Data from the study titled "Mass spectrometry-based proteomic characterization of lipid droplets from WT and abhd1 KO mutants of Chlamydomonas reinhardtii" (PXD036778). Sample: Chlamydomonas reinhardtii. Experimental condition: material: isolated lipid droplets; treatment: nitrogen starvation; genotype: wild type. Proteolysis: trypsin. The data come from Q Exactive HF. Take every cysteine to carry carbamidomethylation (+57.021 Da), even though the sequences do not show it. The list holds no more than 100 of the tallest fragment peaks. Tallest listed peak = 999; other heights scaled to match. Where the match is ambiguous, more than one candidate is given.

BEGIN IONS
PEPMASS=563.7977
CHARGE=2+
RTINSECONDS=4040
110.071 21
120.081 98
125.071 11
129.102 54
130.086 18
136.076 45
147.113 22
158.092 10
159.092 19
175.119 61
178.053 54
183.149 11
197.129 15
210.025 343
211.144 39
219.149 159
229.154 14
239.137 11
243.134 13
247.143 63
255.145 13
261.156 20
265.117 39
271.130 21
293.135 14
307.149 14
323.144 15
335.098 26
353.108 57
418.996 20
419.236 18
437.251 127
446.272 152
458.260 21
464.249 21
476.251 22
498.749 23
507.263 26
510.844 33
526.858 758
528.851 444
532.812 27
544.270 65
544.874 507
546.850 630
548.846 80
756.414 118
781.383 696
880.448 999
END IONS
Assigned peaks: {"y1": 175.12, "y4": 446.27, "y7": 781.38, "y8": 880.45, "b2": 247.14, "y1-NH3": 158.09, "y5-NH3": 544.27, "a2": 219.15, "F immonium": 120.08, "Y immonium": 136.08}
Best match: FVVGYDTAVR
Estimated confidence: 0.90
Lower-ranked matches: n/a
Modifications: none
Error: -0.9 ppm
Intensity explained: 39%
Backbone bonds with an ion: 4 of 9
Organism: Chlamydomonas reinhardtii